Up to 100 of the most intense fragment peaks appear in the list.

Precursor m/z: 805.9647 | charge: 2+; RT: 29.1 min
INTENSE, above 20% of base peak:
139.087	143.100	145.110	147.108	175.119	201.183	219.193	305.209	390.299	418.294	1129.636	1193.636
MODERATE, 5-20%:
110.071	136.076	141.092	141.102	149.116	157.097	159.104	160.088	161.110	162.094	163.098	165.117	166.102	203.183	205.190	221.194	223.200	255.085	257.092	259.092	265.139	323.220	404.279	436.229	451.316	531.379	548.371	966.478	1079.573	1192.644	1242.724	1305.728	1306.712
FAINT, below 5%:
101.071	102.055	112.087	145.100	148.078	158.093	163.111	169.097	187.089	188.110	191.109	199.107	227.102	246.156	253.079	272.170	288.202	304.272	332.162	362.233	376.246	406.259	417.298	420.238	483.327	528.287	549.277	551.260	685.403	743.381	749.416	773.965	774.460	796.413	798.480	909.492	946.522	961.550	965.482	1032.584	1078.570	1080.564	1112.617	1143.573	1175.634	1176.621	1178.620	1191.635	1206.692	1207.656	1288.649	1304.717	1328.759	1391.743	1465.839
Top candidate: [iTRAQ8plex]-LPAYLTVQM[Oxidation]VR
Estimated probability: 0.90
Mods: an iTRAQ 8-plex tag on the N-terminus and oxidation on M9
Molecular formula: C66[13C]7H123N18[15N]O19S
Matched intensity: 32%
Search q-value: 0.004
Residues the ladder does not order: P2-V7, Q8-V10
Peak annotations: 418.294 -> b1, 1129.636 -> y10-CH4SO, 175.119 -> y1, 1193.636 -> y10, 390.299 -> a1, 136.076 -> Y immonium, 1079.573 -> y9-NH3, 549.277 -> y4, 158.093 -> y1-NH3, 101.071 -> Q immonium, 961.550 -> y8-CH4SO, 112.087 -> R-NH3 immonium, 774.460 -> precursor-CH4SO^2 isotope, 685.403 -> y6-CH4SO, 1176.621 -> y10-NH3, 773.965 -> precursor-CH4SO^2, 332.162 -> internal PAY, 798.480 -> y7-CH4SO, 1032.584 -> y9-CH4SO, 1175.634 -> y10-H2O, 1078.570 -> y9-H2O

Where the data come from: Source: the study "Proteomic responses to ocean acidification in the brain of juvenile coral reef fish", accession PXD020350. The sample under study is from Acanthochromis polyacanthus. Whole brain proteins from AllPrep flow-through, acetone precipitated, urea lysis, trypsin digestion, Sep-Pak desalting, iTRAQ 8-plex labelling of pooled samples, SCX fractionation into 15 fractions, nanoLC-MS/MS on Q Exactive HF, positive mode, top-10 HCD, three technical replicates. Protease used: trypsin. Recorded on Q Exactive HF.